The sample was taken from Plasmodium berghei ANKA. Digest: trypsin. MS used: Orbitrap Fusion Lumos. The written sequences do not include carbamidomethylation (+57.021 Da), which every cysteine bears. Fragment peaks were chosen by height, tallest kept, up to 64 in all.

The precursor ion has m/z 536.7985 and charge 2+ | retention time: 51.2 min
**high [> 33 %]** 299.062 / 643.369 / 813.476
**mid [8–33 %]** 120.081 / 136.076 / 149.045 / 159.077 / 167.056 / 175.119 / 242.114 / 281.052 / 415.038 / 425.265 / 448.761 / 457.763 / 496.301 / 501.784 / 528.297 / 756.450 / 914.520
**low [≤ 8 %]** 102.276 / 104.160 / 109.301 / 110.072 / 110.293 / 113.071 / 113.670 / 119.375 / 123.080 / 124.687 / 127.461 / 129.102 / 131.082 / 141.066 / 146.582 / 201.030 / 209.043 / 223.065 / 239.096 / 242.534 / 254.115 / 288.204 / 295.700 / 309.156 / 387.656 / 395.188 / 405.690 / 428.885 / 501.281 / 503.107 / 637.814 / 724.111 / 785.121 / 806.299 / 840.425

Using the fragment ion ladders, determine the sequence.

The precursor, m/z 536.7985 with charge state 2+, has neutral mass 1071.582 Da.

y ions, from the C-terminus, starting at water plus a proton (19.018):
y1 175.119: +156.101 = R
y2 288.204: +113.085 = L/I
y3 425.265: +137.061 = H
y4 496.301: +71.036 = A
y5 643.369: +147.068 = F
y6 756.450: +113.081 = L/I
y7 813.476: +57.026 = G
y8 914.520: +101.044 = T
Last y -> MH+ (whole peptide): 158.07 = a gap consistent with A + S, or G + T

Combined: [158.07 Da]TGLFAHLR. These steps give only the mass of each gap. L = Leu or Ile.

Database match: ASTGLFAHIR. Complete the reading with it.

158.07: AS, 158.069 by calculation
Whole peptide: calculated 1071.583 Da, measured 1071.582.

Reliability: secure, 99%
Ion assignments: {"imm H": 110.072, "imm F": 120.081, "a2": 131.082, "b2-H2O": 141.066, "b2": 159.077, "y1": 175.119, "b3-H2O": 242.114, "y2": 288.204, "y3": 425.265, "y8-H2O²⁺": 448.761, "y8²⁺": 457.763, "y4": 496.301, "y9²⁺": 501.281, "y9²⁺+i": 501.784, "y5": 643.369, "y6": 756.450, "y7": 813.476, "y8": 914.520}